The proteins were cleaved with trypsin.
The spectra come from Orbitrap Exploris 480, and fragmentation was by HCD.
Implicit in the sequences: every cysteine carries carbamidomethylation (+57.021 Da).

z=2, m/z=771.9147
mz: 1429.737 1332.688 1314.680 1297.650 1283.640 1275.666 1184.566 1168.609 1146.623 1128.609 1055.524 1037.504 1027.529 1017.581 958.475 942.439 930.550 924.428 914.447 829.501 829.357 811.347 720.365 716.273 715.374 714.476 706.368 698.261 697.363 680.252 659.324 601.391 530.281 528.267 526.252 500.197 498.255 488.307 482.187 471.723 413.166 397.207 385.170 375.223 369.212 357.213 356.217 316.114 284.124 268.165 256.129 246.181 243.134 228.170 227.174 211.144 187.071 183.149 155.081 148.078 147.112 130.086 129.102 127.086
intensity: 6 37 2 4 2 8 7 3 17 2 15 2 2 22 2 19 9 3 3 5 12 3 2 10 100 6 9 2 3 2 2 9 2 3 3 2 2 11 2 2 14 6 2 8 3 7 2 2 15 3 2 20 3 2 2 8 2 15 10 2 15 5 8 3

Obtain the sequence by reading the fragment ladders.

The precursor at m/z 771.9147 with charge 2+ has a neutral mass of 1541.815 Da.

Stepping through the y ions from the C-terminus, beginning from water plus a proton (19.018):
y1 147.112: +128.094 = K
y2 246.181: +99.069 = V
y3 375.223: +129.042 = E
y4 488.307: +113.084 = L/I
y5 601.391: +113.084 = L/I
y6 714.476: +113.085 = L/I
y7 829.501: +115.025 = D
y8 930.550: +101.049 = T
y9 1017.581: +87.031 = S
y10 1146.623: +129.042 = E
y11 1275.666: +129.043 = E
y12 1332.688: +57.022 = G
y13 1429.737: +97.049 = P
MH+ - last y ion: 113.09 = L/I

The b series is read from the N-terminus and starts from a proton (1.007):
b2 211.144: +210.137 = possibly L/I + P
b3 268.165: +57.021 = G
b4 397.207: +129.042 = E
b5 526.252: +129.045 = E
b? 829.357: +303.105 = a stretch that the mass alone does not identify
b? 942.439: +113.082 = L/I
b? 1055.524: +113.085 = L/I
b? 1168.609: +113.085 = L/I
b? 1297.650: +129.041 = E
MH+ - H2O - last b ion: 227.16 = possibly K + V

The peptide comes out as LPGEESTDILLEVK, calculated mass 1541.819 Da. The mass differences alone cannot distinguish L from I.

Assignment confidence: 99%
What each peak is: [(127.086, "internal-PG-CO"), (129.102, "y1-H2O"), (130.086, "y1-NH3"), (147.112, "y1"), (155.081, "internal-PG"), (183.149, "a2"), (187.071, "internal-GE"), (211.144, "b2"), (227.174, "internal-IL"), (228.170, "y2-H2O"), (243.134, "internal-LE"), (246.181, "y2"), (268.165, "b3"), (284.124, "internal-PGE"), (316.114, "internal-GEE"), (356.217, "internal-LLE"), (357.213, "y3-H2O"), (369.212, "a4"), (375.223, "y3"), (397.207, "b4"), (413.166, "internal-PGEE"), (488.307, "y4"), (498.255, "a5"), (500.197, "internal-PGEES"), (526.252, "b5"), (601.391, "y5"), (706.368, "y13-H2O(2+)"), (714.476, "y6"), (715.374, "y13(2+)"), (811.347, "b8-H2O"), (829.357, "b8"), (829.501, "y7"), (914.447, "a9"), (924.428, "b9-H2O"), (930.550, "y8"), (942.439, "b9"), (1017.581, "y9"), (1027.529, "a10"), (1037.504, "b10-H2O"), (1055.524, "b10"), (1128.609, "y10-H2O"), (1146.623, "y10"), (1168.609, "b11"), (1275.666, "y11"), (1297.650, "b12"), (1314.680, "y12-H2O"), (1332.688, "y12"), (1429.737, "y13")]